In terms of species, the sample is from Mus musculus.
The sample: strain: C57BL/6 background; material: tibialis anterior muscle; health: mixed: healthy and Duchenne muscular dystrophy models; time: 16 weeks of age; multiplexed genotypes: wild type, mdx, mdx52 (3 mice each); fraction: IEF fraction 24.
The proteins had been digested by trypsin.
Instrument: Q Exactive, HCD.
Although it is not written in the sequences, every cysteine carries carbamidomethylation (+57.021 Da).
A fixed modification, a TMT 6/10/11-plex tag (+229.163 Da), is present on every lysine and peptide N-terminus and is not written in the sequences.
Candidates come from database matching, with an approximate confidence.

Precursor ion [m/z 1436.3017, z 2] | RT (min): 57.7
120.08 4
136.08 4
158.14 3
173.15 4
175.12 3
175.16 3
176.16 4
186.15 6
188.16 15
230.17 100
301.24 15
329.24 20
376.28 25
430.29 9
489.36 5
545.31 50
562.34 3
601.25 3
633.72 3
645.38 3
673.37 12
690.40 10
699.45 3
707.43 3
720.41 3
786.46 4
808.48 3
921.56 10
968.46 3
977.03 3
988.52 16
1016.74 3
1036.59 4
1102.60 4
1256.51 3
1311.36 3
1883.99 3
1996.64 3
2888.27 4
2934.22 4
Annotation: 376.28 y(1), 489.36 y(2), 707.43 y(3), 808.48 y(4), 921.56 y(5), 1036.59 y(6), 329.24 b(1), 430.29 b(2), 545.31 b(3), 673.37 b(4), 786.46 b(5), 988.52 b(7), 690.40 y(3)-NH3, 301.24 a(1), 645.38 a(4), 136.08 Y immonium, 230.17 tag ion
Proposed peptide: VTDQISDIVYKDDLTW[Dioxidation]LK (confidence 0.90)
Molecular formula: C122[13C]12H214N25[15N]3O40; Calculated monoisotopic mass: 2870.5886 Da; Precursor error: +0.1 ppm; Share of listed intensity explained: 77%; Bonds covered: 12 of 17; Protein match: Nebulin (Neb, A0A571BF58); Protein positions: 5559-5576; Taxon: Mus musculus